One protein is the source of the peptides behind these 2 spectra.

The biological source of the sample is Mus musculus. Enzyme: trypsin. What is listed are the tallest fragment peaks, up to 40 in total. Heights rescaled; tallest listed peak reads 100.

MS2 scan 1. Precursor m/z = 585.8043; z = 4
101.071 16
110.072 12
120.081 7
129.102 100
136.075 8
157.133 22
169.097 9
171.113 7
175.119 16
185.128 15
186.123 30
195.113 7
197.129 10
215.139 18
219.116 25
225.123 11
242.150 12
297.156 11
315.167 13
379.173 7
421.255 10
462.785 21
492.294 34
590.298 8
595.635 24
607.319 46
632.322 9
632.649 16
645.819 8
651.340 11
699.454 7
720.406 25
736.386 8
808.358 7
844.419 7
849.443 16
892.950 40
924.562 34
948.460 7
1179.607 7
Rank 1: GKELQPGSHVQSDKEIDAFVR (0.99)
Fragment ions:
101.071 16 imm(Q)
110.072 12 imm(H)
120.081 7 imm(F)
129.102 100 none
136.075 8 none
157.133 22 none
169.097 9 b2-17
171.113 7 none
175.119 16 y1
185.128 15 none
186.123 30 b2
195.113 7 none
197.129 10 none
215.139 18 none
219.116 25 none
225.123 11 none
242.150 12 int LQ
297.156 11 b3-18
315.167 13 b3
379.173 7 int PGSH
421.255 10 y3
462.785 21 none
492.294 34 y4
590.298 8 y10^2
595.635 24 y16^3
607.319 46 y5
632.322 9 none
632.649 16 none
645.819 8 y11-17^2
651.340 11 none
699.454 7 none
720.406 25 y6
736.386 8 none
808.358 7 none
844.419 7 y15^2
849.443 16 y7
892.950 40 y16^2
924.562 34 none
948.460 7 y17-17^2
1179.607 7 y10

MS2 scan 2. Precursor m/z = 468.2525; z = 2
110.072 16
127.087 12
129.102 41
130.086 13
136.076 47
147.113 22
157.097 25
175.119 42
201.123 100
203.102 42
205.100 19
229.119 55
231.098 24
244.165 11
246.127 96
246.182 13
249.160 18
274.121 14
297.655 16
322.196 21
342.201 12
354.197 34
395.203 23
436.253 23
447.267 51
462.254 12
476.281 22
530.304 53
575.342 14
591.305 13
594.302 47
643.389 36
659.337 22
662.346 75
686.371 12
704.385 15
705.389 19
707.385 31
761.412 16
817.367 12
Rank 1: DLLM(ox)GSKR (0.99)
Fragment ions:
110.072 16 none
127.087 12 none
129.102 41 none
130.086 13 none
136.076 47 none
147.113 22 none
157.097 25 none
175.119 42 y1
201.123 100 a2
203.102 42 none
205.100 19 none
229.119 55 b2
231.098 24 none
244.165 11 none
246.127 96 none
246.182 13 none
249.160 18 none
274.121 14 none
297.655 16 y5^2
322.196 21 y6-64^2
342.201 12 b3
354.197 34 y6^2
395.203 23 none
436.253 23 precursor-64^2
447.267 51 y4
462.254 12 none
476.281 22 none
530.304 53 y5-64
575.342 14 none
591.305 13 none
594.302 47 y5
643.389 36 y6-64
659.337 22 none
662.346 75 none
686.371 12 none
704.385 15 none
705.389 19 none
707.385 31 y6
761.412 16 none
817.367 12 none

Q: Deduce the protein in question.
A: Choline dehydrogenase, mitochondrial (Chdh, Q8BJ64).

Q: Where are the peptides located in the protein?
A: DLLMGSKR (78-85), GKELQPGSHVQSDKEIDAFVR (485-505).

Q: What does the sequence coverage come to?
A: The covered part amounts to 29 of 596 residues (5%).